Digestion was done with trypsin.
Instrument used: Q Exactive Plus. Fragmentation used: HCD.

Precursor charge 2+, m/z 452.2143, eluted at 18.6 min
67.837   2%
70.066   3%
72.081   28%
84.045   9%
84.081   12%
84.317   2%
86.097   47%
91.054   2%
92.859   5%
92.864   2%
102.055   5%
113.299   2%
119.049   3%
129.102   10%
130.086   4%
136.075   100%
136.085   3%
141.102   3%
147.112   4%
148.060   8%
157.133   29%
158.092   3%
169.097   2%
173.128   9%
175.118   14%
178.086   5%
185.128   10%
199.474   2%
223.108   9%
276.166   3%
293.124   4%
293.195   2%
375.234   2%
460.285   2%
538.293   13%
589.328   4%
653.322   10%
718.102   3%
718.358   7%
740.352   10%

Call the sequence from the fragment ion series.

With m/z 452.2143 and charge 2+, the precursor has a neutral mass of 902.414 Da.

Take water plus a proton (19.018) as the start and read the y series from the C-terminus:
y1 175.118: +156.100 = R
y2 276.166: +101.048 = T
y3 375.234: +99.068 = V
y4 538.293: +163.059 = Y
y5 653.322: +115.029 = D
y6 740.352: +87.030 = S
Subtract the last y ion from the whole peptide (MH+): 163.07 = Y

The spectrum is assigned to YSDYVTR, calculated mass 902.413 Da.

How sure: almost certain, 99%
Peak identities: 72.081 = imm V, 136.075 = imm Y, 158.092 = y1-NH3+, 175.118 = y1+, 223.108 = a2+, 276.166 = y2+, 375.234 = y3+, 538.293 = y4+, 653.322 = y5+, 740.352 = y6+